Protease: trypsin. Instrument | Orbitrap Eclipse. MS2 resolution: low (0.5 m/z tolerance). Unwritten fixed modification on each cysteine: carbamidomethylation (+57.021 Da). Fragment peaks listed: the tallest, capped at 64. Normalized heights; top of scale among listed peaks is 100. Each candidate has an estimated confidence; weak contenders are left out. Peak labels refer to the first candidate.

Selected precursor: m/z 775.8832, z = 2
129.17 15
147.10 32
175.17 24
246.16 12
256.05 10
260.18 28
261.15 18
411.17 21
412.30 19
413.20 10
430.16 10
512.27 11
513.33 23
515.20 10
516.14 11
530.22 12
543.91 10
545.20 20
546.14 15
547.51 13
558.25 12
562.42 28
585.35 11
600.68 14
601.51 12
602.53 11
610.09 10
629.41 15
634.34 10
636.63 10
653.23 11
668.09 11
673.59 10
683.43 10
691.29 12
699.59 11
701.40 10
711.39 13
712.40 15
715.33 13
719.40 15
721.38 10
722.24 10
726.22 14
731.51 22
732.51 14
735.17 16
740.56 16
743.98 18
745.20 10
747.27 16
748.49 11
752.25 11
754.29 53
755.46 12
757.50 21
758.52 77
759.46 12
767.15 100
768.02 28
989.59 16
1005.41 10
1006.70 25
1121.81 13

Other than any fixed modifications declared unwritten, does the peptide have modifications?
No modifications to list.

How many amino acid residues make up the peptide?
Residues: 13.

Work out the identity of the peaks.
175.17 → y1
246.16 → y2 or a2
545.20 → b4
562.42 → y5
629.41 → b5-NH3
691.29 → y6
731.51 → a6
767.15 → p-H2O(2+)
989.59 → b8
1006.70 → y9

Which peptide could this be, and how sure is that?
CLRDTLTETQSAR
Certainty: confident, 99%
Could also be: none close